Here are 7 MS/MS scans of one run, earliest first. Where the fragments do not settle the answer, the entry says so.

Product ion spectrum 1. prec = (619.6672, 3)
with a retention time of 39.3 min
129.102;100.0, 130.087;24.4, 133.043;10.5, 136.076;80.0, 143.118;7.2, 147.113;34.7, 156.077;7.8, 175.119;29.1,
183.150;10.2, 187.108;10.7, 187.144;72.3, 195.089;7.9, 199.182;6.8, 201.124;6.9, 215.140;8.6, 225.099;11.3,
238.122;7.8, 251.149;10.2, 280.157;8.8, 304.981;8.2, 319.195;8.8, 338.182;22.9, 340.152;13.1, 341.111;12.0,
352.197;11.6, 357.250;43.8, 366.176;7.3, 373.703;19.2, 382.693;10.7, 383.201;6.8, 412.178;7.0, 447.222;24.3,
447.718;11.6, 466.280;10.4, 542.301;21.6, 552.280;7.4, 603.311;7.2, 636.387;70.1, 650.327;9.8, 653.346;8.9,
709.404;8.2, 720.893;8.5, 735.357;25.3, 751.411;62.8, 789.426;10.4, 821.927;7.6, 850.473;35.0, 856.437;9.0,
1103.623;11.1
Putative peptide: TLHSIHGM(ox)IVDGLKYR via the M+1 peak (confidence 98%)
Identified fragments:
| m/z | ion |
|---|---|
| 175.119 | y_1 |
| 338.182 | y_2 |
| 466.280 | y_3 |
| 636.387 | y_5 |
| 751.411 | y_6 |
| 850.473 | y_7 |
| 215.140 | b_2 |
| 352.197 | b_3 |
| 373.703 | b_7^2 |
| 447.222 | b_8^2 |
| 1103.623 | y_10-CH4SO |
| 187.144 | a_2 |
| 195.089 | internal-HG |
| 201.124 | internal-SI |
| 225.099 | internal-HS |
| 251.149 | internal-LH |
| 136.076 | imm Y |

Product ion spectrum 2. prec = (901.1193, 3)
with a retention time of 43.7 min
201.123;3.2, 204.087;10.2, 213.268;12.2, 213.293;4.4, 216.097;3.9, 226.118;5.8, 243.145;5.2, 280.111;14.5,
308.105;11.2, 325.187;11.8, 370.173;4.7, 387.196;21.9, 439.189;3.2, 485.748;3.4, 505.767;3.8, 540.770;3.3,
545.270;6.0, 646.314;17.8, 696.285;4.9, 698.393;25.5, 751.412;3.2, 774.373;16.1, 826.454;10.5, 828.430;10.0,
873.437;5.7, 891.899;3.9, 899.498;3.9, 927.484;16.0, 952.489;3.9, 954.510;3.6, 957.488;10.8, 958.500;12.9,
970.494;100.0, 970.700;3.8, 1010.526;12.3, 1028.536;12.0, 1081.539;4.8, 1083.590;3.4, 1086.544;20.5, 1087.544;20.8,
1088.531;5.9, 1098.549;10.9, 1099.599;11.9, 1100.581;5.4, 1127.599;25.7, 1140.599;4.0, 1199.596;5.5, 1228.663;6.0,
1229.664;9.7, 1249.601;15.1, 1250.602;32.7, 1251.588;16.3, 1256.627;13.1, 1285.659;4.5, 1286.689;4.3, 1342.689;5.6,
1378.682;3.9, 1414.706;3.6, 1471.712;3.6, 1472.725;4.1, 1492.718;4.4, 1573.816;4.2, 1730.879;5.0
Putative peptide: TGTPDRTVVTVTGGTGTQPVQTGTPDR via the M+2 peak (confidence 90%)
Identified fragments:
| m/z | ion |
|---|---|
| 387.196 | y_3 |
| 545.270 | y_5 |
| 646.314 | y_6 |
| 774.373 | y_7 |
| 873.437 | y_8 |
| 970.494 | y_9 |
| 485.748 | y_9^2 |
| 1098.549 | y_10 |
| 1199.596 | y_11 |
| 1256.627 | y_12 |
| 1414.706 | y_14 |
| 1471.712 | y_15 |
| 828.430 | b_8 |
| 927.484 | b_9 |
| 1028.536 | b_10 |
| 1127.599 | b_11 |
| 1228.663 | b_12 |
| 1285.659 | b_13 |
| 1342.689 | b_14 |
| 370.173 | y_3-NH3 |
| 952.489 | y_9-H2O |
| 1081.539 | y_10-NH3 |
| 540.770 | y_10-H2O^2 |
| 1010.526 | b_10-H2O |
| 505.767 | b_10-H2O^2 |
| 954.510 | b_20-H2O^2 |
| 899.498 | a_9 |
| 201.123 | internal-TV |
| 216.097 | internal-TGG |
| 226.118 | internal-QP |
| 325.187 | internal-QPV |
| 1229.664 | b_12+i |
| 1472.725 | y_15+i |

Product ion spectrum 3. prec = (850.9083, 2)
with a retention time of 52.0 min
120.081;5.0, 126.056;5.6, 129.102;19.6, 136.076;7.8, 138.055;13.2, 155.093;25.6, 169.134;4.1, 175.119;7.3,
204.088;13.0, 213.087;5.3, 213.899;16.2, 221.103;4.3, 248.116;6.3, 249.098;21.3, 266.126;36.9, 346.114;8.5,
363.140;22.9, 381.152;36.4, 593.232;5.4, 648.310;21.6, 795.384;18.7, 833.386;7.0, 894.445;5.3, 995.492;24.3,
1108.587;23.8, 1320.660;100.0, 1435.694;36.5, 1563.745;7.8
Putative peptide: HQDPDITVFPTC(pam)TR (confidence 70%) / something unlisted (confidence 30%)
Identified fragments:
| m/z | ion |
|---|---|
| 175.119 | y_1 |
| 648.310 | y_5 |
| 795.384 | y_6 |
| 894.445 | y_7 |
| 995.492 | y_8 |
| 1108.587 | y_9 |
| 1320.660 | y_11 |
| 1435.694 | y_12 |
| 1563.745 | y_13 |
| 266.126 | b_2 |
| 381.152 | b_3 |
| 593.232 | b_5 |
| 248.116 | b_2-H2O |
| 249.098 | b_2-NH3 |
| 363.140 | b_3-H2O |
| 213.087 | internal-DP |
| 120.081 | imm F |

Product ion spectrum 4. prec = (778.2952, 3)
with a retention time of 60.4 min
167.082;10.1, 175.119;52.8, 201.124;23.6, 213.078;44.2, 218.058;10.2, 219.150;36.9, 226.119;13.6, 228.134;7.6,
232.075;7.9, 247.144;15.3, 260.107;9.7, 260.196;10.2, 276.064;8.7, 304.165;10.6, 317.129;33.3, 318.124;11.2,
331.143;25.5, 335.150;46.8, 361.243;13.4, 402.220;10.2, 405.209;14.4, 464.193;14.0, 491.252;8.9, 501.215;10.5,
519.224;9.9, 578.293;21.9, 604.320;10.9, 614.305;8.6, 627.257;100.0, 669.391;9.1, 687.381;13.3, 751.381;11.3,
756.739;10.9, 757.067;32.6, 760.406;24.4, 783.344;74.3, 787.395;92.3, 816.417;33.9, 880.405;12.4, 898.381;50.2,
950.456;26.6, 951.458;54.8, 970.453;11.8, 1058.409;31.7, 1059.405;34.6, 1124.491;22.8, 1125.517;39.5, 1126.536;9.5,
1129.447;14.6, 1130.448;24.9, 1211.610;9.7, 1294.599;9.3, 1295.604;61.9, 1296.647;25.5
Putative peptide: VFGEDMTC(cam)TC(cam)AC(cam)DGVYEC(cam)R via the M+3 peak (confidence 99%)
Identified fragments:
| m/z | ion |
|---|---|
| 175.119 | y_1 |
| 335.150 | y_2 |
| 464.193 | y_3 |
| 627.257 | y_4 |
| 783.344 | y_6 |
| 898.381 | y_7 |
| 1058.409 | y_8 |
| 1129.447 | y_9 |
| 247.144 | b_2 |
| 304.165 | b_3 |
| 318.124 | y_2-NH3 |
| 219.150 | a_2 |
| 1059.405 | y_8+i |
| 1130.448 | y_9+i |

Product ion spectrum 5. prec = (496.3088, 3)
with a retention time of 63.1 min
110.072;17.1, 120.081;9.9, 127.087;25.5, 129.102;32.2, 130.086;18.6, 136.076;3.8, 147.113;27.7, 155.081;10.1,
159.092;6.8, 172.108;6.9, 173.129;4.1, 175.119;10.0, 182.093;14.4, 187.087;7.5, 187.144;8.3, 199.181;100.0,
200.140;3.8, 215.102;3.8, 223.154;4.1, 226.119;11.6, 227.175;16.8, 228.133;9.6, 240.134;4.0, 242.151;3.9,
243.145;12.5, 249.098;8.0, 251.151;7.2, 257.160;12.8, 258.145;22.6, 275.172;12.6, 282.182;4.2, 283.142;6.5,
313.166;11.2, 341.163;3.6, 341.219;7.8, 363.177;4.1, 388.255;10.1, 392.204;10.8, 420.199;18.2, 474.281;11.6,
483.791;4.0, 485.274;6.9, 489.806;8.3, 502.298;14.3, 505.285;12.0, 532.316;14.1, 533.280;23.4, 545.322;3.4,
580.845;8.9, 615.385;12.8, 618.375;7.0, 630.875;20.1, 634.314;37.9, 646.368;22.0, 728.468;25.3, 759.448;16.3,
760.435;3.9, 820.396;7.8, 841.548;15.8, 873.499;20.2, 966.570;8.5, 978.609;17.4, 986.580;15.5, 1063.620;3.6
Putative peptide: IIGPQHILLNLQK (confidence 75%) / something unlisted (confidence 25%)
Identified fragments:
| m/z | ion |
|---|---|
| 147.113 | y_1 |
| 275.172 | y_2 |
| 388.255 | y_3 |
| 502.298 | y_4 |
| 615.385 | y_5 |
| 728.468 | y_6 |
| 841.548 | y_7 |
| 978.609 | y_8 |
| 489.806 | y_8^2 |
| 630.875 | y_11^2 |
| 227.175 | b_2 |
| 646.368 | b_6 |
| 759.448 | b_7 |
| 129.102 | y_1-H2O |
| 130.086 | y_1-NH3 |
| 257.160 | y_2-H2O |
| 258.145 | y_2-NH3 |
| 485.274 | y_4-NH3 |
| 545.322 | y_9-NH3^2 |
| 199.181 | a_2 |
| 618.375 | a_6 |
| 127.087 | internal-GP-CO |
| 155.081 | internal-GP |
| 200.140 | internal-LN-CO |
| 223.154 | internal-HI-CO |
| 226.119 | internal-PQ |
| 228.133 | internal-LN |
| 242.151 | internal-LQ |
| 251.151 | internal-HI |
| 283.142 | internal-GPQ |
| 341.219 | internal-LLN |
| 363.177 | internal-PQH |
| 420.199 | internal-GPQH |
| 110.072 | imm H |

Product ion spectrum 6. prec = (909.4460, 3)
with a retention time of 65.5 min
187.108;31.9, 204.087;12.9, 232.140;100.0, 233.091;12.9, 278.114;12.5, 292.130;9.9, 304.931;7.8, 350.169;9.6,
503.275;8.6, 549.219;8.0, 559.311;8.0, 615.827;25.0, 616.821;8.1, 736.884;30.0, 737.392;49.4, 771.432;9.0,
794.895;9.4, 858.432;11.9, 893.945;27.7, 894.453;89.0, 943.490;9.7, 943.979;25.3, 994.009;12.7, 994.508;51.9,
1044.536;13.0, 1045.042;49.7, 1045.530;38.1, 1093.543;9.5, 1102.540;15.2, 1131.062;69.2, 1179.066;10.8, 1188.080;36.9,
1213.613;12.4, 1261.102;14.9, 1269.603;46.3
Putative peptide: SVYN(deam)GDTTVAQDLEPERITISSDGR via the M+2 peak (confidence 65%) / SVYNGDTTVAQ(deam)DLEPERITISSDGR via the M+2 peak (confidence 25%)
Identified fragments for the first candidate:
| m/z | ion |
|---|---|
| 232.140 | y_2 |
| 615.827 | y_11^2 |
| 736.884 | y_13^2 |
| 858.432 | y_15^2 |
| 893.945 | y_16^2 |
| 943.490 | y_17^2 |
| 994.009 | y_18^2 |
| 1044.536 | y_19^2 |
| 1188.080 | y_22^2 |
| 1269.603 | y_23^2 |
| 187.108 | b_2 |
| 350.169 | b_3 |
| 1102.540 | b_20^2 |
| 1213.613 | y_11-NH3 |
| 1179.066 | y_22-H2O^2 |
| 1261.102 | y_23-NH3^2 |
| 1093.543 | b_20-H2O^2 |
| 737.392 | y_13^2+i |
| 894.453 | y_16^2+i |
| 994.508 | y_18^2+i |
| 1045.042 | y_19^2+i |

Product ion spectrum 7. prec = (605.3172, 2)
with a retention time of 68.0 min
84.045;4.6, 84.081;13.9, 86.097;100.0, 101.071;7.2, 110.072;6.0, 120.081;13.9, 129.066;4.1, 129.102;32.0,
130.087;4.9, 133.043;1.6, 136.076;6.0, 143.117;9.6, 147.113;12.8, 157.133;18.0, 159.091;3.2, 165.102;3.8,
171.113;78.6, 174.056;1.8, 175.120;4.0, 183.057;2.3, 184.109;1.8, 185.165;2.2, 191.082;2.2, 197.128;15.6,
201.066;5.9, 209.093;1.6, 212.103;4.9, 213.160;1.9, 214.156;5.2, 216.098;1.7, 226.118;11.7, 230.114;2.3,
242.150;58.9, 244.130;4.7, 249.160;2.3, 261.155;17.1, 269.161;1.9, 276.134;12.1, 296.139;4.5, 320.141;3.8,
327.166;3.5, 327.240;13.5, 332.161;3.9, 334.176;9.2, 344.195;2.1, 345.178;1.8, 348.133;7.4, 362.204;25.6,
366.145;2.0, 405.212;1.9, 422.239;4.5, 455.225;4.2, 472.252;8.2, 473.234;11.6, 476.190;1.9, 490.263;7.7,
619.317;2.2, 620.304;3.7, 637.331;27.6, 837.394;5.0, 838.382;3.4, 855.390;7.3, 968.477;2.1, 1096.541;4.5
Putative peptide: LGAIW(diox)FQTNK (confidence 90%)
Identified fragments:
| m/z | ion |
|---|---|
| 147.113 | y_1 |
| 261.155 | y_2 |
| 362.204 | y_3 |
| 490.263 | y_4 |
| 637.331 | y_5 |
| 968.477 | y_7 |
| 1096.541 | y_9 |
| 171.113 | b_2 |
| 242.150 | b_3 |
| 129.102 | y_1-H2O |
| 130.087 | y_1-NH3 |
| 244.130 | y_2-NH3 |
| 344.195 | y_3-H2O |
| 345.178 | y_3-NH3 |
| 472.252 | y_4-H2O |
| 473.234 | y_4-NH3 |
| 619.317 | y_5-H2O |
| 620.304 | y_5-NH3 |
| 837.394 | y_6-H2O |
| 143.117 | a_2 |
| 214.156 | a_3 |
| 129.066 | internal-GA |
| 212.103 | internal-QT-H2O |
| 216.098 | internal-TN |
| 230.114 | internal-QT |
| 276.134 | internal-FQ |
| 332.161 | internal-IW(diox) |
| 366.145 | internal-W(diox)F |
| 84.045 | imm Q-NH3 |
| 84.081 | imm K-NH3 |
| 86.097 | imm L/I |
| 101.071 | imm Q |
| 120.081 | imm F |
| 159.091 | imm W |

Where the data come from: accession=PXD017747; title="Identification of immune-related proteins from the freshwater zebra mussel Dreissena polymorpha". Sample species: Dreissena polymorpha. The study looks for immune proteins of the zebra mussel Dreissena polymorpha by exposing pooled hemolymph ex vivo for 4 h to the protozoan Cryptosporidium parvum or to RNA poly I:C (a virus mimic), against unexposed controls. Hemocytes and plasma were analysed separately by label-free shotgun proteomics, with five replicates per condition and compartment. The proteins underwent trypsin digestion. Acquisition instrument: Q Exactive HF.